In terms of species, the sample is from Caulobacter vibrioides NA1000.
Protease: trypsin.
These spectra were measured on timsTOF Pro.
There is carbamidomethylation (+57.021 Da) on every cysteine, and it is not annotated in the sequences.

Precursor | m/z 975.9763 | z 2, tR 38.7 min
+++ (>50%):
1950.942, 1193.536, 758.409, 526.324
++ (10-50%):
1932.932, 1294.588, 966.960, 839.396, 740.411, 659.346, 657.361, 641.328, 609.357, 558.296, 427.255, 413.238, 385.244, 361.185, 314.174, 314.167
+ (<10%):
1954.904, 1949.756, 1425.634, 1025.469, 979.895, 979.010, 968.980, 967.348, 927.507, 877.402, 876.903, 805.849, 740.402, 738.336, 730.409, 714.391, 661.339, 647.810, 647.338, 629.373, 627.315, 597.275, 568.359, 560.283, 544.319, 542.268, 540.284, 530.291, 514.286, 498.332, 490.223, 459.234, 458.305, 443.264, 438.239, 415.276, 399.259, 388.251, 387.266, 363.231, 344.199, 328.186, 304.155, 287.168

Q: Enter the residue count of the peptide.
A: 18 residues long.

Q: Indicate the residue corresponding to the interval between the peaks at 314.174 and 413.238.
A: The gap equals 99.064 and corresponds to valine (V), which has a residue mass of 99.068.

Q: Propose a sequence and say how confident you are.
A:
#1 VVDVLMTPAGETTFEGER - 99%

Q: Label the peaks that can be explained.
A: 1193.536 = y11, 1950.942 = prec, 758.409 = b7, 526.324 = b5, 657.361 = b6, 413.238 = b4, 427.255 = internal VDVL, 314.174 = b3, 966.960 = prec-H2O^2, 1294.588 = y12, 385.244 = a4, 361.185 = y3, 839.396 = y7, 328.186 = internal DVL, 597.275 = y11^2, 1025.469 = y9, 740.402 = b7-H2O, 1425.634 = y13, 738.336 = y6, 490.223 = y4, 877.402 = y16^2 isotope, 647.810 = y12^2, 344.199 = internal VLM, 629.373 = a6, 876.903 = y16^2

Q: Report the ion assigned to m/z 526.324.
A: m/z 526.324 = b5; the first 5 residues (VVDVL), charge 1+.